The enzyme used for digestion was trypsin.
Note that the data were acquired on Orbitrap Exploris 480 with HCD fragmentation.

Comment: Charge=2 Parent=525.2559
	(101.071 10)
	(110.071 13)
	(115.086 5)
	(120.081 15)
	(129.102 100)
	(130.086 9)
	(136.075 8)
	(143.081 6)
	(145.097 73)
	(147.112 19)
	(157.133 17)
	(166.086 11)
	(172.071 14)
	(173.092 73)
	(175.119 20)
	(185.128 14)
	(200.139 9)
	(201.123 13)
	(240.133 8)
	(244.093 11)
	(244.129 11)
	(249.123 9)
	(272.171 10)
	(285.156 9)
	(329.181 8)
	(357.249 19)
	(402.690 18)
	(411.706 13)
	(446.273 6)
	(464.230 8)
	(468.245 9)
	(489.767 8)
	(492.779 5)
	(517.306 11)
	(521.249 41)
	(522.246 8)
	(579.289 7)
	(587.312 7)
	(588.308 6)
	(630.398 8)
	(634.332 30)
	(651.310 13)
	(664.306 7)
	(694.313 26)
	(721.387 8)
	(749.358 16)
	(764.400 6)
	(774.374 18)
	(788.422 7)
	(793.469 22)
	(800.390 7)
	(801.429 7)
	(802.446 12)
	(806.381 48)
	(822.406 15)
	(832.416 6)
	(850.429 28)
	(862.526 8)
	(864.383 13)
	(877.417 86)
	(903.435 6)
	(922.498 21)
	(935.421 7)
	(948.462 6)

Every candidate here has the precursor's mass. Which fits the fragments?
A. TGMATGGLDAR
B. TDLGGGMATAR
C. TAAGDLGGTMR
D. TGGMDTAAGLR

Option C: TAAGDLGGTMR.

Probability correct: 99%
Assigned peaks: y1 175.12, y4 464.23, y5 521.25, y6 634.33, y7 749.36, y8 806.38, y9 877.42, y10 948.46, b2 173.09, b3 244.13, a2 145.10, int AGD 244.09, int LGGT 329.18